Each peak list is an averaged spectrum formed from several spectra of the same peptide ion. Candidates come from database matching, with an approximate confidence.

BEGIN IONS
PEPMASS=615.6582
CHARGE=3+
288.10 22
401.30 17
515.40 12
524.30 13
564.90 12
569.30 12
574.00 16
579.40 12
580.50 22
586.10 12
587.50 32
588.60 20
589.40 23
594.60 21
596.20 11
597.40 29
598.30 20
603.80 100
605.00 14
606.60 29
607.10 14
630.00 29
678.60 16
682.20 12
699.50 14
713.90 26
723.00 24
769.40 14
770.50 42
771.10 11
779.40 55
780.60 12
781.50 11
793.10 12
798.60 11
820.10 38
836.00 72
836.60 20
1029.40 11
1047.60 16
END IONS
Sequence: TSVIANLVDEDTGELIR [0.90]
Mods: none; Formula: C78H133N21O30; Monoisotopic mass: 1843.9527 Da; Matched intensity: 50%; Backbone bonds with an ion: 5 of 16; From protein: Uncharacterized N-acetyltransferase C56E4.07 (SPAC56E4.07, O14195); Protein's organism: Schizosaccharomyces pombe; Order taken from the database: T1-L7, D9-D11, G13-I16
Peak annotations: 288.10 is b3 or y2, 401.30 is y3 or b4, 524.30 is y9++, 569.30 is b6-NH3 or y5-H2O, 574.00 is y10++, 579.40 is b11++, 587.50 is y5, 630.00 is b12++, 699.50 is b7, 713.90 is b14-H2O++ or y13-H2O++, 723.00 is y13++ or b14++, 770.50 is b15-H2O++ or y14-H2O++, 779.40 is y14++ or b15++, 798.60 is b8, 820.10 is y15-H2O++, 836.00 is b16++, 1047.60 is y9

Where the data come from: The material is from Schizosaccharomyces pombe. Fragmentation was done with CID. MS2 resolution: low (0.5 m/z tolerance).